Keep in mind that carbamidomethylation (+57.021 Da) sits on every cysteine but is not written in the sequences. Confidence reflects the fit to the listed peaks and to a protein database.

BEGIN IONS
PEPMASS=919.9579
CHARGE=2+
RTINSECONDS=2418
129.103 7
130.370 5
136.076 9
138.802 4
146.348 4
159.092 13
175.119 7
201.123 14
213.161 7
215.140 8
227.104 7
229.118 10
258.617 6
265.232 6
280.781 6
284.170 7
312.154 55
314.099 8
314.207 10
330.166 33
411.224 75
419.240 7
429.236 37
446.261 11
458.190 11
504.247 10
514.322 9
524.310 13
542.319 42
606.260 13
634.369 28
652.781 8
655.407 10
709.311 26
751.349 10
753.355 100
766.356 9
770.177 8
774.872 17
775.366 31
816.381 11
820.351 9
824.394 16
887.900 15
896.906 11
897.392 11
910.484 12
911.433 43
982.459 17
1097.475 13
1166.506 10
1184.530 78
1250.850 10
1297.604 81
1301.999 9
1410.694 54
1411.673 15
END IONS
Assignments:
ion	m/z
y2+ +HK	284.170
y7+	753.355
y8+ +A	824.394
y9+ +S	911.433
y10+ +A	982.459
y11+ +D	1097.475
y12+ +S	1184.530
y13+ +L	1297.604
y14+ +I	1410.694
b2+ +N(deam)L	229.118
b3+ +T	330.166
b4+ +V	429.236
b5+ +I	542.319
b6+ +L	655.407
y1-H2O+	129.103
y12-H2O+	1166.506
b3-H2O+	312.154
b4-H2O+	411.224
b5-H2O+	524.310
b9-H2O+	910.484
a2+	201.123
a5+	514.322
internal VI	213.161
internal LT	215.140
internal LTV	314.207
Putative IDs:
1. N(deam)LTVILSDASAPGEGEHK (near certain)
Formula: C78H127N21O30
Explained intensity: 68%
Source protein: 5'-3' exoribonuclease 2 (XRN2, Q9H0D6)
Location: 190-207
Precursor neutral mass: 1837.901 Da
Order taken from the database: N1-L2, P12-E16, H17-K18

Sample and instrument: organism=Homo sapiens. Recorded for this sample: run type: fraction series; strain: MHCC97H; material: cells; health: hepatocellular carcinoma; method: Q Exactive, data-dependent LC-MS/MS; fraction: fraction 3. Dissociation method: HCD.